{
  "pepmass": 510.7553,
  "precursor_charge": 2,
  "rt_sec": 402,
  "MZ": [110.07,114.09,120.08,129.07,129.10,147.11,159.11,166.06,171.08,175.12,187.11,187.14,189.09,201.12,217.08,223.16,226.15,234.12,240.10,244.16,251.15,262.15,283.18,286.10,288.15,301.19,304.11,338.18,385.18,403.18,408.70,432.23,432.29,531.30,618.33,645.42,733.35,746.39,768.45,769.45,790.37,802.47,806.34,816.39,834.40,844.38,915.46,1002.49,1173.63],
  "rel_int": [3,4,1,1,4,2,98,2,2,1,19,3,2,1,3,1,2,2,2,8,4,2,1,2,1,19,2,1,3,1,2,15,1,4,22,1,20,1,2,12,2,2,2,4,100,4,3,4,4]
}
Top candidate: SVTDSVMGPK
How sure: almost certain
Mods: none; Molecular formula: C42H73N11O16S; Calculated monoisotopic mass: 1019.4957 Da; Intensity explained: 84%; Backbone bonds with an ion: 8 of 9; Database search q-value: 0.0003; Precursor neutral mass: 1019.496 Da; Order taken from the database: S1-V2
Ions assigned: 129.10 y1-H2O, 147.11 y1, 159.11 a2, 187.11 b2, 189.09 int(TD-CO), 201.12 int(VT), 217.08 int(TD), 226.15 y2-H2O, 244.16 y2, 283.18 y3-H2O, 286.10 int(TDS-H2O), 288.15 b3, 301.19 y3, 304.11 int(TDS), 385.18 b4-H2O, 403.18 b4, 408.70 y8-H2O(2+), 432.23 y4, 531.30 y5, 618.33 y6, 733.35 y7, 816.39 y8-H2O, 834.40 y8, 915.46 y9-H2O

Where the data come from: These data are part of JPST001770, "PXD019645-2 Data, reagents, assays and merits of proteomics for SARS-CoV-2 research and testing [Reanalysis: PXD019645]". The enzyme used for digestion was trypsin. Instrument for these spectra: Orbitrap Fusion Lumos.